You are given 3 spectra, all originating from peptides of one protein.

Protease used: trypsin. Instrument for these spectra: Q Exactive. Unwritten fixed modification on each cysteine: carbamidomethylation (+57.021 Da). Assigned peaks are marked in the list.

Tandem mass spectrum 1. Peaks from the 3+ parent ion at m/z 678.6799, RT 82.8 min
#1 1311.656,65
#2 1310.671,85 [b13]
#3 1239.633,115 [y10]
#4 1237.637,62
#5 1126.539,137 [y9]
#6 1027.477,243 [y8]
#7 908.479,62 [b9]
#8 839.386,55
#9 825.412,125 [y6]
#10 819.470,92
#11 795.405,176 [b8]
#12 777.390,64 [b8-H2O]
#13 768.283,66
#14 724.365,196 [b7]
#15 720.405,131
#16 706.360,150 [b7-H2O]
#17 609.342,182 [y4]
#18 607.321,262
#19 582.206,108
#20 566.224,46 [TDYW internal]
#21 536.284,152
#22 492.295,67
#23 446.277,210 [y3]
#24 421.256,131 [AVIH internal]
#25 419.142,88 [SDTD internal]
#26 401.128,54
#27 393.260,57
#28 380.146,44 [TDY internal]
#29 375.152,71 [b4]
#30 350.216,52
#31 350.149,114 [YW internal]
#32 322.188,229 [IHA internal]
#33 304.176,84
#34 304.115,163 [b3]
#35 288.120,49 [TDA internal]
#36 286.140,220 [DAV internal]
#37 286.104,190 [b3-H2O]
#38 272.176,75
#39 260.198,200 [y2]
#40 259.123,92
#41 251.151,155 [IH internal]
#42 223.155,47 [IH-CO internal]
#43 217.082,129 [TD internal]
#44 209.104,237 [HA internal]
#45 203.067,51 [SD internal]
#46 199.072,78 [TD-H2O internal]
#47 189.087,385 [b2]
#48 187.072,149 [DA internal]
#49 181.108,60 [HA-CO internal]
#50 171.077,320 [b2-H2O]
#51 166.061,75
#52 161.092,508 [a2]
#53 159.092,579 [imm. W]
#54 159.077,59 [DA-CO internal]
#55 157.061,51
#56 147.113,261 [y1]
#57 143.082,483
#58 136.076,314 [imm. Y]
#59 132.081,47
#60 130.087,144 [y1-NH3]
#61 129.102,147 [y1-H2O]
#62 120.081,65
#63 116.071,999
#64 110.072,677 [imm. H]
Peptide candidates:
1. STDAVIHALVSDTDYWIK, 99%

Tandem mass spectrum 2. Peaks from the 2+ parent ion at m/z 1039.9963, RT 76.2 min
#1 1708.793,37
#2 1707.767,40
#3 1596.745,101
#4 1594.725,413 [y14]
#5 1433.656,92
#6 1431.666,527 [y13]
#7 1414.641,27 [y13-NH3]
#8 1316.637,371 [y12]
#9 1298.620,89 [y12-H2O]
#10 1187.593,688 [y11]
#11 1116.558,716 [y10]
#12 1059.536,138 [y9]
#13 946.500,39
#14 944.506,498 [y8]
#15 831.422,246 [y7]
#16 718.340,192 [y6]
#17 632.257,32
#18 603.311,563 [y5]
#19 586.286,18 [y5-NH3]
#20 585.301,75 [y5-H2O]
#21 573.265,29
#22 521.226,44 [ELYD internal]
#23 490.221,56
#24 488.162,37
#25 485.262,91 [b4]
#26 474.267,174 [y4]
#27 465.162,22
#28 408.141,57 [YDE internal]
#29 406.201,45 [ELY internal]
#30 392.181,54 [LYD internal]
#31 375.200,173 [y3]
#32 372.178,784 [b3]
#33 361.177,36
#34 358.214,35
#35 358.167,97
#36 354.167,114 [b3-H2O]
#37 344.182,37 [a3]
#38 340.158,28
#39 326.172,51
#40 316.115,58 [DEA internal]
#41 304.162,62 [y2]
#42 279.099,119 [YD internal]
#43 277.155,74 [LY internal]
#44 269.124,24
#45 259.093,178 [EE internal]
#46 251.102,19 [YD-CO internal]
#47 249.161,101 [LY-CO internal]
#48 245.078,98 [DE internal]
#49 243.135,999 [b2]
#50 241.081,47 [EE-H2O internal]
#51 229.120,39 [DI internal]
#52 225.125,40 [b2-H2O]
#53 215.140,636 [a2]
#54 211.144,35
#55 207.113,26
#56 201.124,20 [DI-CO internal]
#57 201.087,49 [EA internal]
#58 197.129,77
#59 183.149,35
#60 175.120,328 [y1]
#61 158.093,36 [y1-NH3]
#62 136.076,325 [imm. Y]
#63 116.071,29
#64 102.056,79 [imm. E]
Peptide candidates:
1. LEELYDEAGDILDEVAER, 99%

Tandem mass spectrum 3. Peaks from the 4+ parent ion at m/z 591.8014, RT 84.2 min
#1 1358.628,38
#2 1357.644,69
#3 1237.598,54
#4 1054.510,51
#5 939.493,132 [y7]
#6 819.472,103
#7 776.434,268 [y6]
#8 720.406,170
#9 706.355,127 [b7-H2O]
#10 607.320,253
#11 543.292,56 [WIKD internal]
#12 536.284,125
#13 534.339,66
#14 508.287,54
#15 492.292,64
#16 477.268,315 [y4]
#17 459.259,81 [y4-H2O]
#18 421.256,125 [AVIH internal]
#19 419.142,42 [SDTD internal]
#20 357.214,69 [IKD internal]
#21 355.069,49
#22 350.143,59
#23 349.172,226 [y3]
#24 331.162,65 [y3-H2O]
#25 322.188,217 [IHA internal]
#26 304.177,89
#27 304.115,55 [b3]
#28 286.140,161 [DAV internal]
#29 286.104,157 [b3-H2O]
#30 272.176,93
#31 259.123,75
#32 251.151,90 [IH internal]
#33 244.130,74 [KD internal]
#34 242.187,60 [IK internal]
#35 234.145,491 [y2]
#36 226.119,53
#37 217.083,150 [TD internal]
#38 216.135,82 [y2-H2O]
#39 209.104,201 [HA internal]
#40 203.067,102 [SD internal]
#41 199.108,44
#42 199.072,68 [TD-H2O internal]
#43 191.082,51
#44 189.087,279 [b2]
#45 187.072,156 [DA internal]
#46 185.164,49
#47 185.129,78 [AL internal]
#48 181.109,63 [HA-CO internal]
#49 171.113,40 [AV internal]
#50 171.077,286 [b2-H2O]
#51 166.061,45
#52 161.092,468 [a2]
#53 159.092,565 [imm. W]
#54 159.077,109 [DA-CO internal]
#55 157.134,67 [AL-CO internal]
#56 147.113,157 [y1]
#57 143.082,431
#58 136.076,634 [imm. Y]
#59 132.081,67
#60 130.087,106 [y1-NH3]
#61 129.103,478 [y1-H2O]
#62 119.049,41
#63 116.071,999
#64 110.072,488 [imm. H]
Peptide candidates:
1. STDAVIHALVSDTDYWIKDSK, 99%

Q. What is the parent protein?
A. Ferritin/DPS domain-containing protein (HMPREF9195_00594, A0AA87NTL7, Treponema medium).

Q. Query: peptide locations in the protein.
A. LEELYDEAGDILDEVAER (42-59), STDAVIHALVSDTDYWIK (89-106), STDAVIHALVSDTDYWIKDSK (89-109).

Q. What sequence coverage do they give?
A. A total of 39 of 146 residues (27%).